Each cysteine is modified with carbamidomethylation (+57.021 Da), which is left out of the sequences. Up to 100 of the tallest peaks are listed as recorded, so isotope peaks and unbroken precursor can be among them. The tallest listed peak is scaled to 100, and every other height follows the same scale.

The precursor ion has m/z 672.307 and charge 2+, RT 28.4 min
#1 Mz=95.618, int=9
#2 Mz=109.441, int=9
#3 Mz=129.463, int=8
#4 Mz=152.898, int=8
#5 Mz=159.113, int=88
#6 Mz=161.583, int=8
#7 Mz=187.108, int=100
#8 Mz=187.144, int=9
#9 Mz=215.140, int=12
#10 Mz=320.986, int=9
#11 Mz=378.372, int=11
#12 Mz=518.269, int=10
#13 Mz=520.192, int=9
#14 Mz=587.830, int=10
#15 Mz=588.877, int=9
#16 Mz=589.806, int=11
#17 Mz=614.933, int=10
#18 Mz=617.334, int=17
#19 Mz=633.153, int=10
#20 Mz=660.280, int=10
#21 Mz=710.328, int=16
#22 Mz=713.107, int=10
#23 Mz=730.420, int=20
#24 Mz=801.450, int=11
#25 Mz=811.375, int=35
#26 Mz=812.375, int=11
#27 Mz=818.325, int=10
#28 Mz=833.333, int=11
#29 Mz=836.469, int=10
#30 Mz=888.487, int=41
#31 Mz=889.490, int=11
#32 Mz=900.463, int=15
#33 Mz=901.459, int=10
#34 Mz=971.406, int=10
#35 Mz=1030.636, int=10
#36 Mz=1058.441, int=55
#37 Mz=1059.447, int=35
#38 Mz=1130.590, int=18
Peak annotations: y6 710.328 | y7 811.375 | y8 971.406 | y9 1058.441 | b2 187.108 | a2 159.113 | y7 isotope 812.375 | y9 isotope 1059.447
Leading candidate: SVVSCTGAQFCK [highly likely, 90%]
Modified residues: only the fixed ones
Molecular formula: C55H90N16O19S2
Calculated monoisotopic mass: 1342.6010 Da
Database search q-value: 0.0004
From protein: Ferredoxin--nitrite reductase (nirA, Q55366)
Residues: 384-395
Taxon: Synechocystis sp.
Another precursor seems to contribute: ITGNASAIVSNAAR/2 at m/z 672.86, with b2 215.140 | y5 518.269 | y6 617.334 | y7 730.420 | y9 888.487 | y12 1130.590

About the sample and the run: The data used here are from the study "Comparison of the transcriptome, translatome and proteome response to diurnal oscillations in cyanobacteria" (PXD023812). The sample under study is from Synechocystis sp. PCC 6803 substr. GT-I. Sample conditions: strain: PCC 6803 substrain GT-I; material: cells; medium: BG-11; setting: turbidostat photobioreactor, artificial day-night light regime, 7% CO2. The protease used was trypsin. Fragmentation was carried out by HCD, with Q Exactive HF as the instrument.